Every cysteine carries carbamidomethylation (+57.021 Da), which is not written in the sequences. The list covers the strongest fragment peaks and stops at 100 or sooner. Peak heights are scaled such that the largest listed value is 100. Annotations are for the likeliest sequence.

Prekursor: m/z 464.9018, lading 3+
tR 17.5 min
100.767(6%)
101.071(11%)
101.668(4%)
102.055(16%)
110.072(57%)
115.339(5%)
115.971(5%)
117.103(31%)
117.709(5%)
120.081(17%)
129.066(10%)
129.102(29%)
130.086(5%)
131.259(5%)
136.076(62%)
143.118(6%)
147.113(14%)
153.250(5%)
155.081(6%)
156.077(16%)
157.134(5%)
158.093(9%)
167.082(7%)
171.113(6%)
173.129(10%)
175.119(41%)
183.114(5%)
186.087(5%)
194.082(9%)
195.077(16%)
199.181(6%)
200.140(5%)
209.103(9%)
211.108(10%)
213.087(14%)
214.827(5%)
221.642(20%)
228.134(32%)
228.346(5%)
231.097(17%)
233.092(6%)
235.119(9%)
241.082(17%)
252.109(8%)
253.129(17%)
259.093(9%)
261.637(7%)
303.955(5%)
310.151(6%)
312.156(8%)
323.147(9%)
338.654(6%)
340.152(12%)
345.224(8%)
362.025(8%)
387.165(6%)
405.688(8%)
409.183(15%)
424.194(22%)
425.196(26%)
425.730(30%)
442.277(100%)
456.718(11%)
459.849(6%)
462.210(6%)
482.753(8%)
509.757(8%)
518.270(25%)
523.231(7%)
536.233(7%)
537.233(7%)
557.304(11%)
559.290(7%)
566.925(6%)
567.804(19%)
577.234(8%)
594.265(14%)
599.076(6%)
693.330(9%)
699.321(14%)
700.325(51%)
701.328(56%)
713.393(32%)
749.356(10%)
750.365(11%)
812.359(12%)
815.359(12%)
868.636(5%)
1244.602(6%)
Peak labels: 175.119 y1 +R | 345.224 y3 +AV | 442.277 y4 +P | 221.642 y4(2+) | 557.304 y5 +D | 713.393 y7 +GV | 425.730 y8(2+) +H | 482.753 y9(2+) +N | 518.270 y10(2+) +A | 567.804 y11(2+) +V | 259.093 b2 +EE | 158.093 y1-NH3 | 509.757 y10-NH3(2+) | 559.290 y11-NH3(2+) | 241.082 b2-H2O | 340.152 b3-H2O | 102.055 a1 | 231.097 a2 | 312.156 internal-VDP | 323.147 internal-ANH | 409.183 internal-HGVD | 110.072 H immonium
Leading candidate: EEVANHGVDPAVR (99%)
Modifications: none | Elemental formula: C58H93N19O21 | Calculated monoisotopic mass: 1391.6793 Da | Error: +3.0 ppm | Bond coverage: 9 of 12 | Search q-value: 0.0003 | Source protein: Conserved protein (Rv3079c, I6XG43) | Taxon: Mycobacterium tuberculosis

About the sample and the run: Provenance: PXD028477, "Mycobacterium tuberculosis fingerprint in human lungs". Organisms in this study: Homo sapiens and Mycobacterium tuberculosis H37Rv. Experimental condition: material: exhaled breath condensate; extract: total protein, trypsin digest. Proteins were cut into peptides with trypsin. The spectra were recorded on Q Exactive HF-X.